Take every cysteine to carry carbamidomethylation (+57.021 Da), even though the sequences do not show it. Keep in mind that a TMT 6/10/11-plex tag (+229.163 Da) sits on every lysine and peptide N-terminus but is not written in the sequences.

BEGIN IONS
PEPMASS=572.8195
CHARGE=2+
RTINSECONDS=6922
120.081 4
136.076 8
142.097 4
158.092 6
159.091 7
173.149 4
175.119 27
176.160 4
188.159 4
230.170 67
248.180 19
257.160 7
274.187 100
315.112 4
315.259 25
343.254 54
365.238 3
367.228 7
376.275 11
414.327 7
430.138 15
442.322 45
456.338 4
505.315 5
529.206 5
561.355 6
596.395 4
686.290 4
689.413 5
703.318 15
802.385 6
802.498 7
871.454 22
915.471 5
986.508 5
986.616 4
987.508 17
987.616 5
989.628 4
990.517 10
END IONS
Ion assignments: 175.119 (y1); 274.187 (y2); 703.318 (y6); 802.385 (y7); 343.254 (b1); 442.322 (b2); 596.395 (b4); 871.454 (b6); 158.092 (y1-17); 257.160 (y2-17); 686.290 (y6-17); 315.259 (a1); 414.327 (a2); 315.112 (int(PGC)); 430.138 (int(PGCD)); 529.206 (int(PGCDV)); 230.170 (intact tag)
Proposed sequence: LVPGCDVR, probability 0.99
Chemical formula: C46[13C]4H86N13[15N]O14S | Monoisotopic mass: 1143.6273 Da | Mass error: -2.5 ppm | Share of listed intensity explained: 73% | Backbone bonds with an ion: 5 of 7 | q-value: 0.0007 | Protein match: Hexokinase-2 (HK2, P52789) | Location: 434-441 | Organism: Homo sapiens | Precursor neutral mass: 1143.624 Da

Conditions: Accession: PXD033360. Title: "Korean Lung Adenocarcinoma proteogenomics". Sampled organism(s): Homo sapiens. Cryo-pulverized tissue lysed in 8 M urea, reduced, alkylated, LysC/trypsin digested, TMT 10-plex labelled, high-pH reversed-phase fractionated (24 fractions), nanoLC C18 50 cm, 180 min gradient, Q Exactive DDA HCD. The proteins underwent trypsin digestion. Spectra were acquired by HCD fragmentation; the instrument was Q Exactive.